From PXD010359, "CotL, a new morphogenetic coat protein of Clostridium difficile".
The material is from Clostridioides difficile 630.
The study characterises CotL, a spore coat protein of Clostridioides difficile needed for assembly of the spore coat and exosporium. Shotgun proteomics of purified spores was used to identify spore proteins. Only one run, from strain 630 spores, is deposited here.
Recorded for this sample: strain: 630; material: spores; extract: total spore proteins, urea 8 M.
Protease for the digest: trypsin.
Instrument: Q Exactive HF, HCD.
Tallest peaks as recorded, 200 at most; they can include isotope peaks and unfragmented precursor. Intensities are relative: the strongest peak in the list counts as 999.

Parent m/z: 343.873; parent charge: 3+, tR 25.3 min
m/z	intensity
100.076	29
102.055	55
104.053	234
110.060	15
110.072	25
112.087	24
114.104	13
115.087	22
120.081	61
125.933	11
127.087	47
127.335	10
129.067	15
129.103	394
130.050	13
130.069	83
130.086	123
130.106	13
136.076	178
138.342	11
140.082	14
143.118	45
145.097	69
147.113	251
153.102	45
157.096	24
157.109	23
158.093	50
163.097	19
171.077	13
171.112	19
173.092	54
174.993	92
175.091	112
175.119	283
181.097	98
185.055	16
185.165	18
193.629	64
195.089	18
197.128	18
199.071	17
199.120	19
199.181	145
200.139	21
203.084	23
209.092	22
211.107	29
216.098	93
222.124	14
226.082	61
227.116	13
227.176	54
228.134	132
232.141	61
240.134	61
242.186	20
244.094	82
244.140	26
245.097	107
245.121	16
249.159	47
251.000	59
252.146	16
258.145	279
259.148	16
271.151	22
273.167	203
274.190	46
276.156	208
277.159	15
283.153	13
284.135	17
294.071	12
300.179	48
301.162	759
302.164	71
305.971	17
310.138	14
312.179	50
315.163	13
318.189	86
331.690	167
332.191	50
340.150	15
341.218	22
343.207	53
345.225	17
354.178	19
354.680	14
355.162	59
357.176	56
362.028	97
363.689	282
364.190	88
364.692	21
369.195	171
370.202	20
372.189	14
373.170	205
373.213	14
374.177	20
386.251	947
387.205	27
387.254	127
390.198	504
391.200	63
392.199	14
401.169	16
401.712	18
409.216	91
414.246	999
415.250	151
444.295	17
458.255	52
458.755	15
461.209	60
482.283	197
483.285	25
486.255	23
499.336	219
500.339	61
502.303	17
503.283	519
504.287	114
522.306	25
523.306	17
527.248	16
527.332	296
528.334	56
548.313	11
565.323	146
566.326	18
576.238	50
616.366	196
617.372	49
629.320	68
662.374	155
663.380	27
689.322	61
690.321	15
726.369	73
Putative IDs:
1) RSGILINEK: 99%
PTMs: none
Molecular formula: C44H80N14O14
Intensity explained: 62%
Bonds covered: 7 of 8
From protein: Vitamin B12-dependent ribonucleotide reductase (CD630_12610, Q18BC3)
Species: Clostridioides difficile
Neutral mass: 1028.597 Da
Residues the ladder does not order: R1-S2
Peak annotations:
147.113 → y1
276.156 → y2
390.198 → y3
503.283 → y4
252.146 → y4^2
616.366 → y5
244.140 → b2
301.162 → b3
414.246 → b4
527.332 → b5
129.103 → y1-H2O
130.086 → y1-NH3
258.145 → y2-H2O
130.069 → y2-NH3^2
372.189 → y3-H2O
373.170 → y3-NH3
486.255 → y4-NH3
227.116 → b2-NH3
283.153 → b3-H2O
284.135 → b3-NH3
273.167 → a3
386.251 → a4
499.336 → a5
143.118 → GI-CO internal
171.112 → GI internal
199.181 → IL-CO internal
200.139 → IN-CO internal
216.098 → NE-CO internal
226.082 → NE-H2O internal
227.176 → IL internal
228.134 → IN internal
244.094 → NE internal
341.218 → LIN internal
357.176 → INE internal
102.055 → imm E
112.087 → imm R-NH3
259.148 → y2-H2O 13C
277.159 → y2 13C
302.164 → b3 13C
374.177 → y3-NH3 13C
387.254 → a4 13C
391.200 → y3 13C
415.250 → b4 13C
500.339 → a5 13C
504.287 → y4 13C
528.334 → b5 13C
617.372 → y5 13C